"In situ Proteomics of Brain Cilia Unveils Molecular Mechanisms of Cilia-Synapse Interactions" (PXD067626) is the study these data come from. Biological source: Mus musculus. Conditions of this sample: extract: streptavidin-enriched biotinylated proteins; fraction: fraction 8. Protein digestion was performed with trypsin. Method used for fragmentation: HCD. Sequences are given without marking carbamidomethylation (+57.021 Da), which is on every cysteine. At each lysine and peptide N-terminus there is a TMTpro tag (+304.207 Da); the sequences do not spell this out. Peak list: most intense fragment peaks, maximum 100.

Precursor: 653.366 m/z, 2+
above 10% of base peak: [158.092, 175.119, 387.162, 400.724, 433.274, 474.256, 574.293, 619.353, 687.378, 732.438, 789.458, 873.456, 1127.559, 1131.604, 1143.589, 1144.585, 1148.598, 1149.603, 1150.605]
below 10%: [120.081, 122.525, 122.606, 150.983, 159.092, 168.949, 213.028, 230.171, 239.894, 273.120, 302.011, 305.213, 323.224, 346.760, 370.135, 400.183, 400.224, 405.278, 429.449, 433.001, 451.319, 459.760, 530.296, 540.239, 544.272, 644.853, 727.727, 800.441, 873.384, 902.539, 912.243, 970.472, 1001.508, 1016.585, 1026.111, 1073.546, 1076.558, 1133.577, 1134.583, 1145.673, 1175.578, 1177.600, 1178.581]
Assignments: y(1)-NH3+ at 158.092 | imm W at 159.092 | y(1)+ at 175.119 | y(2)-NH3+ at 273.120 | whole tag at 305.213 | y(3)-NH3+ at 387.162 | internal-GLND at 400.183 | a(1)+ at 405.278 | b(1)+ at 433.274 | y(5)+ at 574.293 | b(2)+ at 619.353 | p-NH3++ at 644.853 | y(6)+ at 687.378 | b(3)+ at 732.438 | b(4)+ at 789.458 | y(7)+ at 873.456 | b(5)+ at 902.539 | b(6)+ at 1016.585 | b(7)+ at 1131.604
Best match: QWIGLNDR - confident, 99%
Mods: only the fixed ones | Share of listed intensity explained: 36% | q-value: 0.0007 | Precursor neutral mass: 1304.717 Da